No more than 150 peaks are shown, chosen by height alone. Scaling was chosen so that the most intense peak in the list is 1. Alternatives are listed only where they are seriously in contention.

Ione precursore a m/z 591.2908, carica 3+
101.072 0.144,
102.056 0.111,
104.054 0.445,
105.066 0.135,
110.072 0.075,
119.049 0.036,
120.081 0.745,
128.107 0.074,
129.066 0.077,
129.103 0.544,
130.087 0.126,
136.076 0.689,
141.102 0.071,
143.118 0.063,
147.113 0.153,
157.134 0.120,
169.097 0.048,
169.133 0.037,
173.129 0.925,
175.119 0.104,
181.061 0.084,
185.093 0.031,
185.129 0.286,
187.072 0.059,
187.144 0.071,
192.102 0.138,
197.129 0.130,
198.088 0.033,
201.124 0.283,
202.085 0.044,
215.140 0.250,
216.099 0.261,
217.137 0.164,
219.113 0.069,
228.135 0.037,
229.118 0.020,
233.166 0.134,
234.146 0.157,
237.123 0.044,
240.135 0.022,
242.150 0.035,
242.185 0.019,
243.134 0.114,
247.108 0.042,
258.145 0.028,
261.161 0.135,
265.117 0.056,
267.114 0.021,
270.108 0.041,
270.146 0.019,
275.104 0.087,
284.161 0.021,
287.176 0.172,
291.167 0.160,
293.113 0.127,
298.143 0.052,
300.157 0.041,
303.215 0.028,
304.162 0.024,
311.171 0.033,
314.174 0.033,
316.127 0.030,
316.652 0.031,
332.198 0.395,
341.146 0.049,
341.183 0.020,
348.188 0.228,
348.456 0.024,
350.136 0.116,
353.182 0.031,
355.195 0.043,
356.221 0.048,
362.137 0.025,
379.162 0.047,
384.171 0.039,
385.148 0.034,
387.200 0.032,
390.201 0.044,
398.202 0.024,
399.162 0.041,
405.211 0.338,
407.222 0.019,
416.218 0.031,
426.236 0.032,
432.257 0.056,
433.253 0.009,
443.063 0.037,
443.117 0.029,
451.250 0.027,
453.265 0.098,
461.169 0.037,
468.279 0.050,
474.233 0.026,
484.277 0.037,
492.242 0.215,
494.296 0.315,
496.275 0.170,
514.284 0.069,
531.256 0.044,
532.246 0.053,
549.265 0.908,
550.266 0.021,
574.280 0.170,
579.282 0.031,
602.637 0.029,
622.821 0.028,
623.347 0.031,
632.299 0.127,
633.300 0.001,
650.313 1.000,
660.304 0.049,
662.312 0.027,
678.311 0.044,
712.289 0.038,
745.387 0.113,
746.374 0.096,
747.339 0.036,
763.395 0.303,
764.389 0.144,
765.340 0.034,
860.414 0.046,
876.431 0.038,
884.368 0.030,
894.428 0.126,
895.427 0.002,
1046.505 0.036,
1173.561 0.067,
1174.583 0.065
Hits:
#1 SLSQYEGLMLTGSGGGSK, 0.99
Bonds covered: 14 of 17
Source protein: Ser/Thr phosphatase family protein (FUT82_10335, A0A0B7GWH9)
Observed mass: 1770.851 Da
Order not shown by the fragments: S1-L2, S3-Q4, E6-G7
Identified fragments: 101.072 [immonium Q], 102.056 [immonium E], 104.054 [immonium M], 129.103 [y1-H2O], 130.087 [y1-NH3], 136.076 [immonium Y], 147.113 [y1], 173.129 [a2], 187.072 [int EG], 187.144 [int LT-CO], 197.129 [int LT-H2O], 198.088 [int SQ-H2O], 201.124 [b2], 202.085 [int GSG], 215.140 [int LT], 216.099 [int SQ], 234.146 [y2], 265.117 [int YE-CO], 270.146 [b3-H2O], 275.104 [int YE-H2O], 291.167 [y3], 293.113 [int YE], 300.157 [int EGL], 316.652 [y8-H2O^2+], 348.188 [y4], 350.136 [int YEG], 379.162 [int SQY], 387.200 [y5-H2O], 398.202 [b4-H2O], 405.211 [y5], 416.218 [b4], 474.233 [y6-H2O], 492.242 [y6], 531.256 [y7-H2O], 549.265 [y7], 550.266 [y7 isotope], 579.282 [b5], 632.299 [y8-H2O], 633.300 [y8-H2O isotope], 650.313 [y8], 745.387 [y9-H2O], 746.374 [y9-NH3], 747.339 [b7-H2O], 763.395 [y9], 765.340 [b7], 860.414 [b8-H2O], 876.431 [y10-H2O], 894.428 [y10], 895.427 [y10 isotope]

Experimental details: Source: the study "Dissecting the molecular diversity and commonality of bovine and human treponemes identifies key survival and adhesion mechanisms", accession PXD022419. The sample: material: cell pellet. Proteins were proteolysed with trypsin. Instrument for these spectra: Q Exactive.